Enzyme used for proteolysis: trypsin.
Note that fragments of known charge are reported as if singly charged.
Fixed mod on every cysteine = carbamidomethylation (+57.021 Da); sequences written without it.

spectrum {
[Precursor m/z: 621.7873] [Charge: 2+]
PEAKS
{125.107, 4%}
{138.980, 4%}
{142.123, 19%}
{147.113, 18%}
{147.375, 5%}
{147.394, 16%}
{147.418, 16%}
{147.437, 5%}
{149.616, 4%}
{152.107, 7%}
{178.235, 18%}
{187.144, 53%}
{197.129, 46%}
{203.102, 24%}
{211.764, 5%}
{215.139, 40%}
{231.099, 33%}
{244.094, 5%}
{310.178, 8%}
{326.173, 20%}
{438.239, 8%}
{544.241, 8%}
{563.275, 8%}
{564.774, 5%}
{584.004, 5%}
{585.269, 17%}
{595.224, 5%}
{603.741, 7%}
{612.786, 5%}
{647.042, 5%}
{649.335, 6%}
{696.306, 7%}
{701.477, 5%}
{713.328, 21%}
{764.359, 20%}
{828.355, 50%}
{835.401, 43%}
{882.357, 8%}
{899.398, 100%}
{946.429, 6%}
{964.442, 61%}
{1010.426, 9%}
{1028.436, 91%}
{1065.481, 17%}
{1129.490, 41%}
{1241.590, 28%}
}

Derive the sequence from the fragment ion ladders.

The neutral mass calculated from the precursor m/z 621.7873 and charge 2+ is 1241.560 Da.

Reading from the C-terminal end, the y series starts at water plus a proton (19.018):
y1 147.113: +128.095 = K
y2 310.178: +163.065 = Y
y3 438.239: +128.061 = Q
y4 585.269: +147.030 = M(+15.99)
y5 713.328: +128.059 = Q
y6 828.355: +115.027 = D
y7 899.398: +71.043 = A
y8 1028.436: +129.038 = E
y9 1129.490: +101.054 = T
From: last y ion; to: whole peptide (MH+); difference: 113.08 = L/I

Assigned peptide LTEADQM[+15.9949]QYK, theoretical mass 1241.560 Da. Telling L from I takes more than these masses.

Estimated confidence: firm
Ion assignments: y_1 (147.113) | a_2 (187.144) | b_2-H2O (197.129) | int. TE-CO (203.102) | b_2 (215.139) | int. TE (231.099) | int. DQ (244.094) | y_2 (310.178) | b_3-H2O (326.173) | y_3 (438.239) | y_4 (585.269) | precursor-H2O++ (612.786) | y_5-CH4SO (649.335) | y_5-NH3 (696.306) | y_5 (713.328) | y_6-CH4SO (764.359) | y_6 (828.355) | y_7-CH4SO (835.401) | y_7-NH3 (882.357) | y_7 (899.398) | y_8-CH4SO (964.442) | y_8-H2O (1010.426) | y_8 (1028.436) | y_9-CH4SO (1065.481) | y_9 (1129.490)